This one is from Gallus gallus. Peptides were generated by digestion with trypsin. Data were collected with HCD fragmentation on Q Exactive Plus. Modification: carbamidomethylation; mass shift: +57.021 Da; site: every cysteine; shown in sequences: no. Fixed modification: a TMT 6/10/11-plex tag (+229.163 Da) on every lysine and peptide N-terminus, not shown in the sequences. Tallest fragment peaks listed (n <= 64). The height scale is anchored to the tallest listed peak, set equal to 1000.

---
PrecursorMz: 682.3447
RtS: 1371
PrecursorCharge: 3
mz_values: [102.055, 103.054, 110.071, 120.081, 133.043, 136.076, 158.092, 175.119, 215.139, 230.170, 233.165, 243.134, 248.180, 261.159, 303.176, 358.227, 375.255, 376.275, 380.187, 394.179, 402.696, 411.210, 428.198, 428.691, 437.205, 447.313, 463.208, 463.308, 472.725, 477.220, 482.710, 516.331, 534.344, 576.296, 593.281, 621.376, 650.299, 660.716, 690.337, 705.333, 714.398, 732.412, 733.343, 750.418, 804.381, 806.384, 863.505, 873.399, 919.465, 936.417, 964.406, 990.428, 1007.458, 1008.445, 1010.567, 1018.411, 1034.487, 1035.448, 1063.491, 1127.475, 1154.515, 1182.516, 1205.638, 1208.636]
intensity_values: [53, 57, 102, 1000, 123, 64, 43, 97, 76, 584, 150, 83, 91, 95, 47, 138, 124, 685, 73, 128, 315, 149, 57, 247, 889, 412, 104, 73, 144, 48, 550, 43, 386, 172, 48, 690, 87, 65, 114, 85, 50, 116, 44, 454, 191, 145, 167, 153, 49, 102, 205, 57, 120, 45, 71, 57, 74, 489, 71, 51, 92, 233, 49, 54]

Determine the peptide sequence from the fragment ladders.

Precursor at m/z 682.3447 and 3+, hence neutral mass 2044.012 Da.

y ladder (C-terminus first), start = water + proton (19.018):
y1 376.275: +357.257 = K(+229.16)
y2 447.313: +71.038 = A
y3 534.344: +87.031 = S
y4 621.376: +87.032 = S
y5 750.418: +129.042 = E
y6 863.505: +113.087 = L/I
y7 1010.567: +147.062 = F
Difference between MH+ and the last y ion: 1034.45 = a stretch of undetermined residues

b-ion series, N-terminus onward, starting at 1.007 (a proton):
b1 358.227: +357.220 = Q with the terminal +229.16
b? 576.296: +218.069 = maybe A + M(+15.99), or M + S; order not shown
b? 690.337: +114.041 = N
b? 804.381: +114.044 = N
b? 964.406: +160.025 = C(+57.02)
b? 1035.448: +71.042 = A
b? 1182.516: +147.068 = F

Together the steps give Q[218.069 Da]NNCAFLESSAK, with each open stretch written as its mass. L = Leu or Ile.

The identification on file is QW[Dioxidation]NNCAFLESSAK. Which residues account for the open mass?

W[Dioxidation] weighs 218.069, for the gap of 218.069.
Calculated mass 2044.009 Da; observed 2044.012 Da.

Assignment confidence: fairly high
Assigned peaks:
120.081 immonium F
621.376 y4
376.275 y1
230.170 tag ion
1035.448 b6
750.418 y5
447.313 y2
534.344 y3
1182.516 b7
964.406 b5
804.381 b4
576.296 b2
863.505 y6
233.165 FL-CO internal
358.227 b1
133.043 immonium C(cam)
1007.458 a6
732.412 y5-H2O
690.337 b3
936.417 a5
261.159 FL internal
1154.515 a7
243.134 LE internal
215.139 LE-CO internal
1010.567 y7
1018.411 b6-NH3
102.055 immonium E
516.331 y3-H2O